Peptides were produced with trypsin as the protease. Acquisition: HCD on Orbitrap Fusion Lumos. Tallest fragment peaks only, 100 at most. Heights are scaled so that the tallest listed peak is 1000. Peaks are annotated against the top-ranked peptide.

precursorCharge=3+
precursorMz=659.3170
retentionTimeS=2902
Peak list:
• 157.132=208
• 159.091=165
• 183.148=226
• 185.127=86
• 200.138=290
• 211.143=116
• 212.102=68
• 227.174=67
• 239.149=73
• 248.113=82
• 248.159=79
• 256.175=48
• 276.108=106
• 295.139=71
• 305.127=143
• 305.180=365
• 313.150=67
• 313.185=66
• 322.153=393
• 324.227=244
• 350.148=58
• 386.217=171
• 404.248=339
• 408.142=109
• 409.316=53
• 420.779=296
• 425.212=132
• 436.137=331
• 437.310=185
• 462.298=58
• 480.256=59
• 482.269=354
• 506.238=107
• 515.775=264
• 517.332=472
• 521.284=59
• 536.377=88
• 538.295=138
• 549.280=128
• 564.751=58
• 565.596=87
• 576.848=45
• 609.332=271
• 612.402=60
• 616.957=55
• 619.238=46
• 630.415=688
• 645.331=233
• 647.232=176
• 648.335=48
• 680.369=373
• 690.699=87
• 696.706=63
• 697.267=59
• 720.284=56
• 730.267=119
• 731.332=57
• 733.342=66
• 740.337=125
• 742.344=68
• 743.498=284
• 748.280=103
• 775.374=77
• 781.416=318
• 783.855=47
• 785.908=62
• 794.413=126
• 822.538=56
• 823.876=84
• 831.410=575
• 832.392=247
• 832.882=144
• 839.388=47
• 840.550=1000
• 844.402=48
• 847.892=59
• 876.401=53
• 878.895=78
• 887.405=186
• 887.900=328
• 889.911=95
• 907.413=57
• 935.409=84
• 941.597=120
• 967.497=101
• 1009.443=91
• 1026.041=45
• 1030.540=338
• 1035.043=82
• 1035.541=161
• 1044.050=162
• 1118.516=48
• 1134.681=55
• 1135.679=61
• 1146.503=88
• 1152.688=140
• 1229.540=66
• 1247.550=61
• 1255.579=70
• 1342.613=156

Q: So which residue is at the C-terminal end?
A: R, arginine.

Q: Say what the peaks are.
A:
ion	m/z
y3	425.212
y4	538.295
y5	609.332
y6	680.369
y7	781.416
y8	967.497
y10	1255.579
y11	1342.613
y12²⁺	740.337
y13²⁺	783.855
b2	185.127
b3	313.185
b9	1009.443
y12-H2O²⁺	731.332
y15-H2O²⁺	887.405
y15-NH3²⁺	887.900
a2	157.132
int QPS-H2O	295.139
int QPS	313.150
int PSHSC(cam)Q	697.267
W immonium	159.091

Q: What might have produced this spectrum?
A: {"AIQPSHSC(cam)QWTAALYSR": "99%"}

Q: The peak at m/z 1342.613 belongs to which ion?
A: mz=1342.613; ion=y11; description=the last 11 residues (SCQWTAALYSR), charge 1+

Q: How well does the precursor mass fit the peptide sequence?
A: Calc. m/z 659.3196, error -4.0 ppm.

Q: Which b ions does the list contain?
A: b2, b3 and b9.